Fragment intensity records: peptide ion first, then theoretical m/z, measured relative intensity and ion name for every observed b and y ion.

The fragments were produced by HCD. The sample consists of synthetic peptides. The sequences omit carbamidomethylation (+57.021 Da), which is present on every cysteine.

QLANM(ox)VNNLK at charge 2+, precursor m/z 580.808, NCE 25
919.467 → 100 [y8]
587.351 → 62 [y5]
488.283 → 61 [y4]
242.150 → 51 [b2]
848.429 → 50 [y7]
734.387 → 43 [y6]
424.718 → 37 [y7++]
147.113 → 37 [y1]
460.237 → 31 [y8++]
260.197 → 26 [y2]
313.187 → 19 [b3]
374.240 → 19 [y3]
516.779 → 8 [y9++]
1032.551 → 7 [y9]
367.697 → 5 [y6++]
901.420 → 5 [b8]
787.377 → 5 [b7]

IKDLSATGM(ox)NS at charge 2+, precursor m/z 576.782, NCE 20
524.261 → 100 [b10++]
525.197 → 83 [y5]
628.366 → 73 [b6]
729.414 → 73 [b7]
424.150 → 66 [y4]
683.266 → 63 [y7]
470.297 → 58 [b4]
220.093 → 53 [y2]
596.234 → 50 [y6]
557.329 → 48 [b5]
933.471 → 42 [b9]
242.186 → 34 [b2]
911.378 → 23 [y9]
357.213 → 15 [b3]
467.239 → 13 [b9++]
367.128 → 10 [y3]
1039.472 → 10 [y10]
786.436 → 8 [b8]
796.351 → 6 [y8]
520.240 → 4 [y10++]
1047.514 → 4 [b10]
393.721 → 1 [b8++]

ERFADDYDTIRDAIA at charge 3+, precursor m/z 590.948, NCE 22
784.852 → 100 [b13++]
841.394 → 70 [b14++]
749.334 → 18 [b12++]
203.139 → 14 [y2]
734.310 → 9 [b6]
759.436 → 7 [y7]
506.704 → 6 [b8++]
874.463 → 5 [y8]
545.304 → 4 [y5]
691.820 → 4 [b11++]
1012.401 → 4 [b8]
658.388 → 4 [y6]
557.228 → 3 [b9++]
449.190 → 3 [b7++]

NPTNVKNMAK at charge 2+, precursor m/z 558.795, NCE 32
501.774 → 100 [y9++]
147.113 → 68 [y1]
804.440 → 40 [y7]
905.487 → 26 [y8]
453.247 → 25 [y8++]
591.328 → 20 [y5]
463.233 → 17 [y4]
212.103 → 16 [b2]
690.397 → 13 [y6]
218.150 → 12 [y2]
313.151 → 8 [b3]
427.194 → 7 [b4]
1002.540 → 7 [y9]
899.440 → 6 [b8]
349.190 → 5 [y3]
526.262 → 5 [b5]
768.400 → 5 [b7]
970.477 → 4 [b9]
402.723 → 4 [y7++]

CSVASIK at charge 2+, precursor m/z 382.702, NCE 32
418.266 → 100 [y4]
147.113 → 89 [y1]
604.366 → 57 [y6]
517.334 → 50 [y5]
347.229 → 45 [y3]
260.197 → 37 [y2]
248.070 → 23 [b2]
347.138 → 9 [b3]

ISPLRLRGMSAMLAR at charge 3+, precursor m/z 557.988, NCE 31
175.119 → 100 [y1]
749.423 → 51 [b14++]
201.123 → 49 [b2]
713.905 → 41 [b13++]
553.302 → 38 [y10++]
657.363 → 34 [b12++]
736.421 → 33 [y13++]
418.777 → 22 [b7++]
648.350 → 20 [y6]
836.412 → 18 [y8]
591.842 → 16 [b11++]
779.937 → 13 [y14++]
631.353 → 11 [y11++]
490.281 → 10 [y4]
447.288 → 9 [b8++]
359.240 → 6 [y3]
779.390 → 6 [y7]
246.156 → 5 [y2]
556.324 → 5 [b10++]
496.760 → 4 [y9++]

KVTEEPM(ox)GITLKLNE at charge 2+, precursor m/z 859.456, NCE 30
728.908 → 100 [b13++]
587.304 → 100 [b5]
503.282 → 86 [y4]
1131.608 → 85 [y10]
717.414 → 55 [y6]
1215.629 → 50 [b11]
1001.497 → 47 [b9]
785.929 → 45 [b14++]
262.103 → 41 [y2]
228.171 → 37 [b2]
1102.545 → 33 [b10]
616.366 → 32 [y5]
375.187 → 32 [y3]
458.261 → 31 [b4]
566.308 → 27 [y10++]
329.218 → 26 [b3]
1343.724 → 21 [b12]
551.776 → 20 [b10++]
831.392 → 20 [b7]
887.520 → 16 [y8]
1260.650 → 11 [y11]
888.413 → 10 [b8]
1490.741 → 10 [y13]
148.060 → 8 [y1]
672.366 → 8 [b12++]
684.356 → 5 [b6]
1389.693 → 5 [y12]
1034.555 → 5 [y9]
1456.808 → 4 [b13]
608.318 → 3 [b11++]

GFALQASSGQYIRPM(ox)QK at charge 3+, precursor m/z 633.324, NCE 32
276.134 → 100 [b3]
205.097 → 75 [b2]
691.348 → 73 [y12++]
655.830 → 41 [y11++]
755.378 → 41 [y13++]
612.314 → 20 [y10++]
519.260 → 18 [y4]
675.361 → 18 [y5]
811.920 → 15 [y14++]
951.508 → 14 [y7]
568.798 → 13 [y9++]
147.113 → 11 [y1]
847.438 → 11 [y15++]
389.218 → 11 [b4]
788.445 → 10 [y6]
1136.588 → 8 [y9]
1310.652 → 5 [y11]
1223.605 → 4 [b12]
1223.620 → 4 [y10]
1381.689 → 2 [y12]
1079.567 → 2 [y8]
588.314 → 2 [b6]
540.287 → 2 [y8++]
517.277 → 2 [b5]

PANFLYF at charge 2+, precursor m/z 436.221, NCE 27
166.086 → 100 [y1]
430.208 → 76 [b4]
283.140 → 42 [b3]
329.150 → 17 [y2]
543.293 → 13 [b5]

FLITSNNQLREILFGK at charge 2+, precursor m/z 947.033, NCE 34
261.160 → 100 [b2]
351.203 → 61 [y3]
204.134 → 55 [y2]
1418.775 → 52 [y12]
1519.823 → 44 [y13]
147.113 → 39 [y1]
1316.696 → 36 [b11]
1542.864 → 31 [b13]
1331.743 → 27 [y11]
1632.907 → 26 [y14]
1187.653 → 23 [b10]
1689.932 → 23 [b14]
709.891 → 18 [y12++]

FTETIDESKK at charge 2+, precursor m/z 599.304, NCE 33
949.484 → 100 [y8]
820.441 → 85 [y7]
249.123 → 60 [b2]
147.113 → 47 [y1]
606.309 → 43 [y5]
1050.531 → 40 [y9]
719.393 → 38 [y6]
525.769 → 30 [y9++]
491.282 → 24 [y4]
362.240 → 23 [y3]
275.208 → 14 [y2]
475.245 → 13 [y8++]
479.214 → 11 [b4]

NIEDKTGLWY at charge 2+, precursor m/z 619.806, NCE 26
1011.478 → 100 [y8]
228.134 → 30 [b2]
871.452 → 26 [b8]
882.436 → 19 [y7]
182.081 → 18 [y1]
368.160 → 15 [y2]
1057.531 → 10 [b9]
529.269 → 6 [b9++]
767.409 → 6 [y6]
357.177 → 5 [b3]
701.346 → 5 [b6]
562.785 → 3 [y9++]
639.314 → 2 [y5]
758.368 → 2 [b7]
472.204 → 1 [b4]
1124.562 → 1 [y9]
600.299 → 1 [b5]
436.230 → 1 [b8++]
538.266 → 1 [y4]